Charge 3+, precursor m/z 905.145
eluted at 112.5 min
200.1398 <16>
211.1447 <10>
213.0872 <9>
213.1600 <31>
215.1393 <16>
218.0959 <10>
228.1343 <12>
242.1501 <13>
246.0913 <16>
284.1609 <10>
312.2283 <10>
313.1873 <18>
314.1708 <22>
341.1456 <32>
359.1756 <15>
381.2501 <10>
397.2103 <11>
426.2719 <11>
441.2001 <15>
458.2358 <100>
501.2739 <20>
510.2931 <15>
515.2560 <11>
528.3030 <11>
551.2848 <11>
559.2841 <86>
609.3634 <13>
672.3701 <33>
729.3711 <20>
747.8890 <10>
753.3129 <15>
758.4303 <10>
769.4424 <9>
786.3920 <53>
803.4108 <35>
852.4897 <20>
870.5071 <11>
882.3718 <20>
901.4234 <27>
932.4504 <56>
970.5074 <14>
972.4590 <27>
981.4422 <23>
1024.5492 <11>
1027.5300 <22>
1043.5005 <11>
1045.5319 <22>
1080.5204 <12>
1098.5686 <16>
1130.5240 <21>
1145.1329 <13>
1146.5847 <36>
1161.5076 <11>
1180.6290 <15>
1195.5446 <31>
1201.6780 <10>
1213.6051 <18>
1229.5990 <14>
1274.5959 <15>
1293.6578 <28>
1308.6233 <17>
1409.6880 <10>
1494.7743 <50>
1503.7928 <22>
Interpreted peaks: {"y4+": 458.2358, "y5+ +T": 559.2841, "y6+ +L": 672.3701, "y7+ +M": 803.4108, "y8+ +E": 932.4504, "y9+ +L": 1045.5319, "y10+ +T": 1146.5847, "y11+ +F": 1293.6578, "y13+ +PL": 1503.7928, "b2+ +VL": 213.1600, "b3+ +V": 312.2283, "b5+ +ES": 528.3030, "b8+ +VAA": 769.4424, "y7-NH3+": 786.3920, "y9-H2O+": 1027.5300, "b5-H2O+": 510.2931, "b6-H2O+": 609.3634, "b9-H2O+": 852.4897, "internal PL": 211.1447, "internal PD": 213.0872, "internal TL": 215.1393, "internal VAA": 242.1501, "internal PDQ": 341.1456, "internal PDQPL": 551.2848}
Hits:
#1 VLVESVAATPDQPLFTLEMLTPGER (confidence 0.99)
Mods: none
Theoretical neutral mass: 2712.4044 Da
Share of listed intensity explained: 52%
Backbone bonds with an ion: 13 of 24
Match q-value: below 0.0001
Neutral mass: 2712.413 Da
Likely co-fragmented peptide: ALELGALALQIKPAIDAGPDAWNLVR [z=3] - b3+ 314.1708, y6+ 758.4303, y8+ 970.5074, y10+ 1098.5686, y11+ 1213.6051, y14+ 1494.7743

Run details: Sample from Myxococcus xanthus DK 1622. Experimental condition: strain: DK1622 derivative. The peptides result from digestion with trypsin. Which instrument? Q Exactive.